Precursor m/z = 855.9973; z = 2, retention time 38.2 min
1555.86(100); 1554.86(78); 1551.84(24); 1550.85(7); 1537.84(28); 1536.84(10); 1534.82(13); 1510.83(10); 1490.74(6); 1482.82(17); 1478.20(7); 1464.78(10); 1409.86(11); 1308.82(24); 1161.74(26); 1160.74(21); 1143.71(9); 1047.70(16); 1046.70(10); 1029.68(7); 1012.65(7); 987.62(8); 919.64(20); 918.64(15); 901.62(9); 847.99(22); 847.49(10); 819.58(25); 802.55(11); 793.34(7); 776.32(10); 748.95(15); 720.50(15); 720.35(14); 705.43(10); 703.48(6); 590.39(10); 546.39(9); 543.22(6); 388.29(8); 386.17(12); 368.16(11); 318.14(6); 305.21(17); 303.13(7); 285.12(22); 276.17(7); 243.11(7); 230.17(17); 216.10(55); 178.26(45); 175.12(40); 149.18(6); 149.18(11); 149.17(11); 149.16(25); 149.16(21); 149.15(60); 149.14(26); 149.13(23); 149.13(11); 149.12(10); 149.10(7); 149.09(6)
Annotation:
175.12: y1+ +R
720.50: y3+ +LK[TMTpro]
819.58: y4+ +V
918.64: y5+ +V
1046.70: y6+ +Q
1160.74: y7+ +N
216.10: b2+ +TN
303.13: b3+ +S
793.34: b7+
590.39: y2-NH3+
703.48: y3-NH3+
802.55: y4-NH3+
901.62: y5-NH3+
1029.68: y6-NH3+
1143.71: y7-NH3+
285.12: b3-H2O+
386.17: b4-H2O+
776.32: b7-NH3+
305.21: whole tag
1161.74: y7+ 13C
Putative peptide: TNSTFNQVVLK[TMTpro]R (almost certain)
Elemental formula: C69[13C]7H128N20[15N]2O22 | Precursor mass error: +3.0 ppm | Share of listed intensity explained: 30% | Source protein: Large ribosomal subunit protein eL18 (Rpl18, P35980) | Species: Mus musculus | Precursor neutral mass: 1709.980 Da

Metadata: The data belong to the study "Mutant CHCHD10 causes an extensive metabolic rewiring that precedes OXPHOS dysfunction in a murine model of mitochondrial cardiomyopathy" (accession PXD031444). The origin of the sample is Mus musculus. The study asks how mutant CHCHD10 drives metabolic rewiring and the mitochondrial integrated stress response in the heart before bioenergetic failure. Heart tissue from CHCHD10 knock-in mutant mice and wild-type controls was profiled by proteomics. Experimental condition: material: heart. Digestion protease: trypsin. Setup: Orbitrap Fusion Lumos, HCD.